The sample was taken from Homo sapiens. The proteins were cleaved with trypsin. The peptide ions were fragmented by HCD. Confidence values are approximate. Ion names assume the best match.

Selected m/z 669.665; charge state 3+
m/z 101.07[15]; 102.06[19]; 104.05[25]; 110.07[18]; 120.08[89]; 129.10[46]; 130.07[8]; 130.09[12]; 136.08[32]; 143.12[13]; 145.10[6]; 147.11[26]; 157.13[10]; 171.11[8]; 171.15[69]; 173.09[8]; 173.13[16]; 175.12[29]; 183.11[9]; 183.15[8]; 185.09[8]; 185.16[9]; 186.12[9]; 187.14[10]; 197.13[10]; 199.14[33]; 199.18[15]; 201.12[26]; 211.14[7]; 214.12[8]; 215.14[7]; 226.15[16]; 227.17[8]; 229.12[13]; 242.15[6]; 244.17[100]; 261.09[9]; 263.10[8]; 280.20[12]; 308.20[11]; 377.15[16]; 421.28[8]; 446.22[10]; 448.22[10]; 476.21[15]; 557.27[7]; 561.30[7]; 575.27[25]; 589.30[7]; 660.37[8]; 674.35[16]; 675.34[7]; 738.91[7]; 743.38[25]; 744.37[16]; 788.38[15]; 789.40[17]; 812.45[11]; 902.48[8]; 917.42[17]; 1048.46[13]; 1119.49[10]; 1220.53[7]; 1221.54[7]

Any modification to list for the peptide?
The answer is no.

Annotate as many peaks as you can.
ion	m/z
E immonium	102.06
M immonium	104.05
F immonium	120.08
y1-H2O	129.10
y1-NH3	130.09
internal TA-CO	145.10
y1	147.11
a2	171.15
internal TA	173.09
internal NV-CO	186.12
internal LT-CO	187.14
internal LT-H2O	197.13
b2	199.14
internal VE-CO	201.12
internal NV	214.12
internal LT	215.14
y2-H2O	226.15
internal VE	229.12
y2	244.17
internal ME	261.09
internal FD	263.10
internal GGFD	377.15
y4	446.22
b6-H2O	557.27
b6	575.27
b7	674.35
y7	788.38
y8	917.42
y9	1048.46
y10	1119.49
y11	1220.53
y11 M+1	1221.54

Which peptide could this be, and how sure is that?
VVGGFDVLTAMENVESDPK (99%)

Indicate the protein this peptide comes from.
RING-type E3 ubiquitin-protein ligase PPIL2 (PPIL2, Q13356), residues 400 to 418.